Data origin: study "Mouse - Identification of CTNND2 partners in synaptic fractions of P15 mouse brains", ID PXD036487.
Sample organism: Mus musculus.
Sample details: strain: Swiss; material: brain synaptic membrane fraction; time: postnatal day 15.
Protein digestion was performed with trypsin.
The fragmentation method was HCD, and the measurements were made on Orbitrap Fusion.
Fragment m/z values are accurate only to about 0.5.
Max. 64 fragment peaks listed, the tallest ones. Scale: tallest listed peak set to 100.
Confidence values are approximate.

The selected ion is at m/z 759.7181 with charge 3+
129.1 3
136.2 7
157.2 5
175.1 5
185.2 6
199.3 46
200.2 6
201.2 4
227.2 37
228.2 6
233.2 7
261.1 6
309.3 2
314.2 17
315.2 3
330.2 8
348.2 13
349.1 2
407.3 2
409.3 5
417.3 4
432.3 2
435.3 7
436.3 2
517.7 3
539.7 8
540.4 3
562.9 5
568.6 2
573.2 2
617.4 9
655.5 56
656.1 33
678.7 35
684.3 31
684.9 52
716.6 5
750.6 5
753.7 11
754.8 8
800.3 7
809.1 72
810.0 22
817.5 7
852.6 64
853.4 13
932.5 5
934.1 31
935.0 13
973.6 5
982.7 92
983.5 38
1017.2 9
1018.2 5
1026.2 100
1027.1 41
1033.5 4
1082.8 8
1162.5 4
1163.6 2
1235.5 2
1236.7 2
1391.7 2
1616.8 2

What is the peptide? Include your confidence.
LLSPYSPQTQETDSIGQKER
Match confidence: high

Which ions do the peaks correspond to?
mz,ion
136.2,immonium Y
157.2,y1-H2O
175.1,y1
199.3,a2
227.2,b2
309.3,y5^2+
314.2,b3
409.3,y7^2+
432.3,y3
539.7,y14^3+
617.4,y5
655.5,y17^3+
684.3,y18^3+
753.7,precursor-H2O^3+
809.1,y14^2+
817.5,y7
852.6,y15^2+
932.5,y8
934.1,y16^2+
973.6,y17-H2O^2+
982.7,y17^2+
1017.2,y18-H2O^2+
1026.2,y18^2+
1033.5,y9
1082.8,y19^2+
1162.5,y10
1163.6,y10 isotope
1391.7,y12
1616.8,y14

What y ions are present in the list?
y1, y3, y5, y7, y8, y9, y10, y12, y14, y15, y16, y17, y18 and y19.

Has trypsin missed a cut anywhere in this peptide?
Missed cleavage count: 1; located after K18.

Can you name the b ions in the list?
b2 and b3.

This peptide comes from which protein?
Disco-interacting protein 2 homolog B (Dip2b, Q3UH60), residues 48 to 67.